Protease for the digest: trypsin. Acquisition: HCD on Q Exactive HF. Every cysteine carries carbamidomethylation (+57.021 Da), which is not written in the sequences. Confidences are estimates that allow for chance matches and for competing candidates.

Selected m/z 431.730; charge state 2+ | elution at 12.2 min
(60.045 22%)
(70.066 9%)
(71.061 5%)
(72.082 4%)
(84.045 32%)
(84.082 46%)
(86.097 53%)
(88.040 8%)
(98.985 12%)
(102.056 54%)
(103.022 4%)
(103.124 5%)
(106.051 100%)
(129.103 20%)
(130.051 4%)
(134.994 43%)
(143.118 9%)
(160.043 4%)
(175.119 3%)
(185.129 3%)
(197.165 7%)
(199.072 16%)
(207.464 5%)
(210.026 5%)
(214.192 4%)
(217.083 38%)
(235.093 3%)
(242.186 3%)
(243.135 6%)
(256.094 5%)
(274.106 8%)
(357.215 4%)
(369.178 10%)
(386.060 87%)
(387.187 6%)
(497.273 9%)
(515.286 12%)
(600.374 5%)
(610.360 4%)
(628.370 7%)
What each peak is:
106.051 → y1 +S
235.093 → y2 +E
242.186 → b2 +KL
357.215 → b3 +D
515.286 → b5 +GT
628.370 → b6 +L
88.040 → y1-H2O
217.083 → y2-H2O
497.273 → b5-H2O
610.360 → b6-H2O
214.192 → a2
600.374 → a6
256.094 → int DGT-H2O
274.106 → int DGT
387.187 → int LDGT
60.045 → S immonium
84.045 → E-H2O immonium
84.082 → K-NH3 immonium
86.097 → L/I immonium
102.056 → E immonium
Putative peptide: KLDGTLES, 99%
Mods: none | Elemental formula: C36H63N9O15 | Explained intensity: 62% | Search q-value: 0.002 | Peptide ends: one end was not made by the enzyme